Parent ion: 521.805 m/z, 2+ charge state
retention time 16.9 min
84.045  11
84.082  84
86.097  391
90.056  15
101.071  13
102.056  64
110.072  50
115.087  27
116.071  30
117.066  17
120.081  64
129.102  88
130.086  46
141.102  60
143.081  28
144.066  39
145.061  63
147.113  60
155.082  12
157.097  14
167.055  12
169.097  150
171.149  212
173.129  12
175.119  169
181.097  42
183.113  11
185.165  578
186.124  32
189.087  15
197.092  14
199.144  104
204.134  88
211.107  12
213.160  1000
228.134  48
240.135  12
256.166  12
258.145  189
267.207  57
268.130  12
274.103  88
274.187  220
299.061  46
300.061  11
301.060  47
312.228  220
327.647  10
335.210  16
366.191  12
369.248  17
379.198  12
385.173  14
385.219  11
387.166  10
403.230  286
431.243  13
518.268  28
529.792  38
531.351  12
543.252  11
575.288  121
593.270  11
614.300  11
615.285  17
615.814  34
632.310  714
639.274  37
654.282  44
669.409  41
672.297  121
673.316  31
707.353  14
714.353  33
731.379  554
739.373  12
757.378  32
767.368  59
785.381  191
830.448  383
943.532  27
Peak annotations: [(175.12, "y1 +R"), (518.27, "y5"), (575.29, "y6 +G"), (632.31, "y7 +G"), (731.38, "y8 +V"), (366.19, "y8²⁺"), (830.45, "y9 +V"), (943.53, "y10 +L"), (213.16, "b2 +VL"), (312.23, "b3 +V"), (614.30, "y7-H2O"), (615.29, "y7-NH3"), (714.35, "y8-NH3"), (185.17, "a2"), (115.09, "internal AA-CO"), (117.07, "internal GS-CO"), (129.10, "internal VG-CO"), (143.08, "internal AA"), (145.06, "internal GS"), (157.10, "internal VG"), (171.15, "internal VV-CO"), (199.14, "internal VV"), (256.17, "internal VVG"), (369.25, "internal LVVG"), (86.10, "imm(L/I)")]
Top hit: VLVVGGSNAAR
ID confidence: almost certain
Elemental formula: C44H79N15O14 | Monoisotopic mass: 1041.5931 Da | Intensity explained: 64% | Cleavages seen: 7 of 10 | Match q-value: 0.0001 | Protein: Kelch motif/HYR domain protein (MXAN_6245, Q1CYZ9) | Protein positions: 536-546 | Precursor neutral mass: 1041.595 Da

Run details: The origin of the sample is Myxococcus xanthus DK 1622. Experimental condition: strain: DK1622 derivative. The digest was prepared with trypsin. Which instrument? Q Exactive.